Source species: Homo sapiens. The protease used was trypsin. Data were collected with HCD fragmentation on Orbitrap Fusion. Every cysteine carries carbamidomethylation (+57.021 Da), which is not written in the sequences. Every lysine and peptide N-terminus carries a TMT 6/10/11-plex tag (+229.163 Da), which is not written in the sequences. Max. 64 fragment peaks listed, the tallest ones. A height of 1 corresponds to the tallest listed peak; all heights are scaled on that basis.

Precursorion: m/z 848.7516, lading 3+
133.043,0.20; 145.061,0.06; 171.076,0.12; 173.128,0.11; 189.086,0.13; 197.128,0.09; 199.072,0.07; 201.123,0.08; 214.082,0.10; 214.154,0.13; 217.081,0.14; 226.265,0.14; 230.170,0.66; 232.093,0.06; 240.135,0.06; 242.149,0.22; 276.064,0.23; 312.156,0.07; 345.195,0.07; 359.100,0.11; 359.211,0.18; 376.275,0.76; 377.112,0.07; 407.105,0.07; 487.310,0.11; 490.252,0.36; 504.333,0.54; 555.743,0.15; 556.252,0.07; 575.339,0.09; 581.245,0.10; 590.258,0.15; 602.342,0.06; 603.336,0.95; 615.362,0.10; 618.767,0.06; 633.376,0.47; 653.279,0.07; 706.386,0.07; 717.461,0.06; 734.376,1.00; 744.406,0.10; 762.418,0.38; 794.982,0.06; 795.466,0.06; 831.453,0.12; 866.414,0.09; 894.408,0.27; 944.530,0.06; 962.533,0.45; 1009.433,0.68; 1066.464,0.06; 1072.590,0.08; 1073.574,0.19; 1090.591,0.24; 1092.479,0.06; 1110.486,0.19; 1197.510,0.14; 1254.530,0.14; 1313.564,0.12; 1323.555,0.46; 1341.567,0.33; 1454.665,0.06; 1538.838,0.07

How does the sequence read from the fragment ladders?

Precursor at m/z 848.7516 and 3+, hence neutral mass 2543.233 Da.

y series (read from the C-terminus; start 19.018, water plus a proton):
y1 376.275: +357.257 = K(+229.16)
y2 504.333: +128.058 = Q
y3 633.376: +129.043 = E
y4 762.418: +129.042 = E
y6 962.533: +200.115 = a gap that fits L/I + S, or T + V (order open)
y7 1090.591: +128.058 = Q
Step from the last y ion to MH+: 1453.65 = unidentified residues

From the N-terminus, the b series, with one proton (1.007) as its origin:
b1 359.211: +358.204 = E with the terminal +229.16
b2 490.252: +131.041 = M
b3 603.336: +113.084 = L/I
b4 734.376: +131.040 = M
b5 894.408: +160.032 = C(+57.02)
b6 1009.433: +115.025 = D
b7 1110.486: +101.053 = T
b8 1197.510: +87.024 = S
b9 1254.530: +57.020 = G
b10 1341.567: +87.037 = S

From b 1341.567, y 1090.591 and the neutral mass: 113.09 = L/I

Result: EMLMCDTSGSLQ{200.115}EEQK, incomplete where a mass is shown. Any L could be I.

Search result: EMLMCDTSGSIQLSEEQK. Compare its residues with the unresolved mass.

LS weighs 200.116, for the gap of 200.115.
Peptide mass: 2543.232 Da (calculated).

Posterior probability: 99%
Marked peaks:
- 133.043: imm C(cam)
- 145.061: int. SG
- 171.076: int. TS-H2O
- 173.128: int. SI-CO
- 189.086: int. TS
- 199.072: int. DT-H2O
- 201.123: int. SI
- 214.082: int. SGS-H2O
- 214.154: int. IQ-CO
- 217.081: int. DT
- 230.170: intact tag
- 232.093: int. SGS
- 242.149: int. IQ
- 276.064: int. CD
- 359.100: int. CDT-H2O
- 359.211: b1
- 376.275: y1
- 377.112: int. CDT
- 407.105: int. MCD
- 487.310: y2-NH3
- 490.252: b2
- 504.333: y2
- 575.339: a3
- 602.342: y8^2+
- 603.336: b3
- 615.362: y3-H2O
- 633.376: y3
- 706.386: a4
- 734.376: b4
- 744.406: y4-H2O
- 762.418: y4
- 866.414: a5
- 894.408: b5
- 944.530: y6-H2O
- 962.533: y6
- 1009.433: b6
- 1072.590: y7-H2O
- 1073.574: y7-NH3
- 1090.591: y7
- 1092.479: b7-H2O
- 1110.486: b7
- 1197.510: b8
- 1254.530: b9
- 1313.564: a10
- 1323.555: b10-H2O
- 1341.567: b10